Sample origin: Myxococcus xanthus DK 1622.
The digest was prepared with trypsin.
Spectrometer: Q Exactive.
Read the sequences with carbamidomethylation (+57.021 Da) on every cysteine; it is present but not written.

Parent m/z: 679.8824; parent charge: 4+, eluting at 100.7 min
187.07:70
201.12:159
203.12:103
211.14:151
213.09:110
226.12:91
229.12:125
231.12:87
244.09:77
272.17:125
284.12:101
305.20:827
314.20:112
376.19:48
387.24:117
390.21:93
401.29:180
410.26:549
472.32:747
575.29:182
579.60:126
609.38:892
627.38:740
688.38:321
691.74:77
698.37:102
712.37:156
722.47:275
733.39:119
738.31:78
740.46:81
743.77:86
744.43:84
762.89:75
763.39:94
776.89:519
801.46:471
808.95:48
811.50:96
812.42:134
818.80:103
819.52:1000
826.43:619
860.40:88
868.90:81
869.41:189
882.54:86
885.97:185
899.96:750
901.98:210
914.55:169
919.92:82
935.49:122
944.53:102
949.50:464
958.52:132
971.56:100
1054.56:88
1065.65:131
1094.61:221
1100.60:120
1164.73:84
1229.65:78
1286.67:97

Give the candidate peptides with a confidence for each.
VGRFDLLLGEEGHEVFVPLHALLR 90%

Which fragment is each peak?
{"819.52": "y7", "609.38": "y5", "305.20": "y5²⁺", "899.96": "b16²⁺", "472.32": "y4", "826.43": "b15²⁺", "410.26": "y7²⁺", "776.89": "b14²⁺", "801.46": "b7", "949.50": "b17²⁺", "688.38": "b6", "722.47": "y6", "901.98": "y16²⁺", "575.29": "b5", "401.29": "y3", "914.55": "b8", "201.12": "internal-DL-CO", "712.37": "b13²⁺", "211.14": "internal-PL", "958.52": "y17²⁺", "1065.65": "y9", "229.12": "internal-DL", "1100.60": "b10", "971.56": "b9", "1286.67": "b12", "1054.56": "b19²⁺", "1164.73": "y10", "744.43": "y13²⁺", "1229.65": "b11", "187.07": "internal-GE", "376.19": "internal-FDL", "808.95": "y14²⁺"}